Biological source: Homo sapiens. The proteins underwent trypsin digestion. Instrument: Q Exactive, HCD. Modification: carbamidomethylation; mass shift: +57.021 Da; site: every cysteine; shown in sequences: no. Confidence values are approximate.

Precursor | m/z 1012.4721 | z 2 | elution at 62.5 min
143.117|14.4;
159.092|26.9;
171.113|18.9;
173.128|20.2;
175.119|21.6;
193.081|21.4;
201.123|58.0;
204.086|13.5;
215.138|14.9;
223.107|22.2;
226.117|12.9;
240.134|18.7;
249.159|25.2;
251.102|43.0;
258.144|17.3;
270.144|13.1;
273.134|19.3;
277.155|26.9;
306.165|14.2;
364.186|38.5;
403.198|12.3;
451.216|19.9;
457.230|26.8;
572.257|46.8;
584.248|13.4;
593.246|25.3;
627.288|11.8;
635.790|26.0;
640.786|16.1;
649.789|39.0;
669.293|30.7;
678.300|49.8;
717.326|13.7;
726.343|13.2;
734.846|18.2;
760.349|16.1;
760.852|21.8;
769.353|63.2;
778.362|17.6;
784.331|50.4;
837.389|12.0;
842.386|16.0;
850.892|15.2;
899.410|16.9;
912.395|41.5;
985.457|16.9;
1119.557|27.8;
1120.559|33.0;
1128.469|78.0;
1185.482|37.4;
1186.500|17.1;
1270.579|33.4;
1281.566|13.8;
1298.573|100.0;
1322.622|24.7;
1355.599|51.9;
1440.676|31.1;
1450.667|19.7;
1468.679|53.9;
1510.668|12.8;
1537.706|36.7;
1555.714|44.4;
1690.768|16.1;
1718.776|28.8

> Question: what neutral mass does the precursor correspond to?
With 1.00728 as the proton mass, (m/z − 1.00728) × 2 = 2022.930 Da.

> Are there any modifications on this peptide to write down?
Negative.

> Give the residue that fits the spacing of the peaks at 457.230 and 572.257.
Gap of 115.027 observed, consistent with residue mass 115.027 for aspartate (D).

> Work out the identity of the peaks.
143.117 → int. GL-CO
159.092 → imm. W
171.113 → int. GL
173.128 → int. LS-CO
193.081 → y2
201.123 → int. LS
223.107 → int. SY-CO
240.134 → int. GLS-H2O
249.159 → int. YL-CO
251.102 → int. SY
258.144 → int. GLS
273.134 → a2
277.155 → int. YL
306.165 → y3
364.186 → int. LSY
451.216 → y4-H2O
457.230 → b3
572.257 → b4
584.248 → b10-H2O 2+
593.246 → b10 2+
640.786 → b11-H2O 2+
649.789 → b11 2+
669.293 → b12-H2O 2+
678.300 → b12 2+
734.846 → b13 2+
769.353 → b14-H2O 2+
778.362 → b14 2+
784.331 → b6
850.892 → b15-H2O 2+
912.395 → b7
1128.469 → b9
1185.482 → b10
1270.579 → a11
1298.573 → b11
1355.599 → b12
1440.676 → a13
1450.667 → b13-H2O
1468.679 → b13
1537.706 → b14-H2O
1555.714 → b14
1690.768 → a15
1718.776 → b15

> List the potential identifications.
NWRDPDQTDGLGLSYLSS (high)

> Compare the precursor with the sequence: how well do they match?
The m/z should be 1012.4714 in theory, so the error is +0.7 ppm.

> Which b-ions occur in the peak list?
b3, b4, b6, b7, b9, b10, b11, b12, b13, b14 and b15.

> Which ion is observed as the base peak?
m/z 1298.573 is identified as b11, representing the first 11 residues (NWRDPDQTDGL), charge 1+.

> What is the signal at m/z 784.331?
m/z 784.331 is b6: the first 6 residues (NWRDPD), charge 1+.